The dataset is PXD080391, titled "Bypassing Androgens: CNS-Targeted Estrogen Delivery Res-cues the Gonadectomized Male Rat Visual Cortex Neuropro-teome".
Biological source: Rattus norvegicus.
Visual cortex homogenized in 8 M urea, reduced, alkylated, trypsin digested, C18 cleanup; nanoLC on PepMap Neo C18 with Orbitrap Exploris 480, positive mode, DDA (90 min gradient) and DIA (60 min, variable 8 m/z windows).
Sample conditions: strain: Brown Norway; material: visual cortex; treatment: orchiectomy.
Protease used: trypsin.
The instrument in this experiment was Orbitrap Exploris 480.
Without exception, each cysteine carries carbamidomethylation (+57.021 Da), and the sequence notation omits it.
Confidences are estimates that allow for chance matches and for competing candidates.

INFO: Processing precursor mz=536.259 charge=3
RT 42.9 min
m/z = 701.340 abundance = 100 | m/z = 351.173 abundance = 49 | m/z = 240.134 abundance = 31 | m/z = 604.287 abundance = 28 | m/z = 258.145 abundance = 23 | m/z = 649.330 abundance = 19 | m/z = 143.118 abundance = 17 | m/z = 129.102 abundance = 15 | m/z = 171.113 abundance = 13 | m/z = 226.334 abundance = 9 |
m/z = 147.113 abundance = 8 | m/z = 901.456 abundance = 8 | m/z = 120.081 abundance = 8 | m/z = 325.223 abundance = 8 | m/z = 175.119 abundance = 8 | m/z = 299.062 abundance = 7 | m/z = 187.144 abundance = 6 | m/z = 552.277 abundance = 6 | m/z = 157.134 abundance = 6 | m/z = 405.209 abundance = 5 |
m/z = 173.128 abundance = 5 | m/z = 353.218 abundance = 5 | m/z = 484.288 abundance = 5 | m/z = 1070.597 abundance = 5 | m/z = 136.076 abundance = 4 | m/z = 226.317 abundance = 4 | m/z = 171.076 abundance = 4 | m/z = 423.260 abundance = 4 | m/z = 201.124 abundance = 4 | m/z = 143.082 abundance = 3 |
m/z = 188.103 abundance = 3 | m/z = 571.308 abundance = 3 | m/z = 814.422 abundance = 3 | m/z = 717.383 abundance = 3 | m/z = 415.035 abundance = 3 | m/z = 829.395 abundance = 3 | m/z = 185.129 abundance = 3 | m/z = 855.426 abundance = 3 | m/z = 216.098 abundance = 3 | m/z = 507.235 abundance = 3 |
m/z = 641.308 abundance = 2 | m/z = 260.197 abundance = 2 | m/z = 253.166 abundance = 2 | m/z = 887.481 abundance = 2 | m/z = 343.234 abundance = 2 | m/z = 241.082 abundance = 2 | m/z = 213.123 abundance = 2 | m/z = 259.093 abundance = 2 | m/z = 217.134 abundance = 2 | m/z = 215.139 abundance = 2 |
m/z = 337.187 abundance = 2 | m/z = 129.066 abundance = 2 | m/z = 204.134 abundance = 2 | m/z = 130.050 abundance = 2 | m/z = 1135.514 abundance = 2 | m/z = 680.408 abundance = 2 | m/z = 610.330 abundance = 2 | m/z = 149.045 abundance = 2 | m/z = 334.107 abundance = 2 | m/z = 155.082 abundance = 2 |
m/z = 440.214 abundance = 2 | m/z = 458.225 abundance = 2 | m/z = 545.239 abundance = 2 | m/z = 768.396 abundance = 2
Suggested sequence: KAEELEEEPFTER
Confidence in the match: strong
Modifications: none
Calculated monoisotopic mass: 1605.7522 Da
Backbone bonds with an ion: 7 of 12
Order not shown by the fragments: K1-E4, T11-E12
Ion assignments: y5 at 649.330 | Imm-F at 120.081 | y1 at 175.119 | y4 at 552.277 | y3 at 405.209 | b5 at 571.308 | b7 at 829.395 | b4-H2O at 440.214 | b4 at 458.225
Looks chimeric with: GLSLPPACTR, 2+, precursor 536.28. Ions: b2 at 171.113 | b3 at 258.145 | y4 at 507.235 | y5 at 604.287 | y6 at 701.340 | y7 at 814.422 | y8 at 901.456